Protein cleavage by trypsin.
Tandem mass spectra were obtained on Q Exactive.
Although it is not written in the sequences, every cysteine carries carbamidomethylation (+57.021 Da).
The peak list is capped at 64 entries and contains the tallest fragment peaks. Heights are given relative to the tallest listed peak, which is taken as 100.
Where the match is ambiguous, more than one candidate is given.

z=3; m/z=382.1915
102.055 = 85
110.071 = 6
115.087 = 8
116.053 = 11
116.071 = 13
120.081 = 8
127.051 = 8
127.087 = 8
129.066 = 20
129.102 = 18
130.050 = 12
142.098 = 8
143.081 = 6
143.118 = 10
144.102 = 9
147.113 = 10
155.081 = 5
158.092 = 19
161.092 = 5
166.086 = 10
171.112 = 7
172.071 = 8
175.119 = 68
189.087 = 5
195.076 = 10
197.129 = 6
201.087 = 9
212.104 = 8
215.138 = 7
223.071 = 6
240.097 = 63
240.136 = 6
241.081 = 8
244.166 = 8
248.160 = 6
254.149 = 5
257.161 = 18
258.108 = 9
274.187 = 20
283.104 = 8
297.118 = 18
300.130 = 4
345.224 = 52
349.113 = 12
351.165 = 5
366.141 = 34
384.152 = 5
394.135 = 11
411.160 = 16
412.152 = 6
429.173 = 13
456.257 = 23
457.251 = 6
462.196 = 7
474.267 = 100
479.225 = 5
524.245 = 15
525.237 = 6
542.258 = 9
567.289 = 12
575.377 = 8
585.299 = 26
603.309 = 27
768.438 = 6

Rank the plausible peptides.
EQGNIEEAVR (very strong, 99%)

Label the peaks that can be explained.
175.119  y1
274.187  y2
345.224  y3
474.267  y4
603.309  y5
258.108  b2
429.173  b4
542.258  b5
158.092  y1-NH3
257.161  y2-NH3
456.257  y4-H2O
585.299  y5-H2O
240.097  b2-H2O
241.081  b2-NH3
297.118  b3-H2O
411.160  b4-H2O
524.245  b5-H2O
102.055  a1
143.118  AV-CO internal
171.112  AV internal
172.071  GN internal
201.087  EA internal
300.130  QGN internal

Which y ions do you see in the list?
y1, y2, y3, y4 and y5.